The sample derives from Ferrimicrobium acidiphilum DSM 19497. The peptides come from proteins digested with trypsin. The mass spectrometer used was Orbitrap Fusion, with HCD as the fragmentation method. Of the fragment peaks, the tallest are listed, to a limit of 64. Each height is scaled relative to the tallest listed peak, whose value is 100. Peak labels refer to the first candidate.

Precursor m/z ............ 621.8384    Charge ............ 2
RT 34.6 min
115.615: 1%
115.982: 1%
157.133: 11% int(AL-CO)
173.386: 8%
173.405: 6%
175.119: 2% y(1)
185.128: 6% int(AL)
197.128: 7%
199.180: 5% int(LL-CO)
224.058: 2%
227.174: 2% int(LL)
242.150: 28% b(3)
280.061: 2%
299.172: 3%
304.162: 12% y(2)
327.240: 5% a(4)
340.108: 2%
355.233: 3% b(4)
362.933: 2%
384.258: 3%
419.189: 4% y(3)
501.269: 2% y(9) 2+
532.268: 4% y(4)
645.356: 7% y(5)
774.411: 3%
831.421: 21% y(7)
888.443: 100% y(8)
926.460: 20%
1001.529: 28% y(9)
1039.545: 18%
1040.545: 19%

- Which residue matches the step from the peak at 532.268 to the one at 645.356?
  The gap is 113.088, which matches leucine or isoleucine (L/I), residue mass 113.084.

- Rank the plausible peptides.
  GALLGGQ(+0.98)LLDQ(+0.98)R
Match confidence: 0.99
Also possible: n/a

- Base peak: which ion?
  m/z 888.443: y(8), the last 8 residues (GGQLLDQR), charge 1+.

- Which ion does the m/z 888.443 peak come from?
  The signal at m/z 888.443 corresponds to y(8), namely the last 8 residues (GGQLLDQR), charge 1+.

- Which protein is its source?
  Large ribosomal subunit protein uL10 (rplJ, A0A0D8FWM3), residues 111 to 122.

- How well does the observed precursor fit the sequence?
  Since the calculated m/z is 621.8381, the error works out to +0.5 ppm.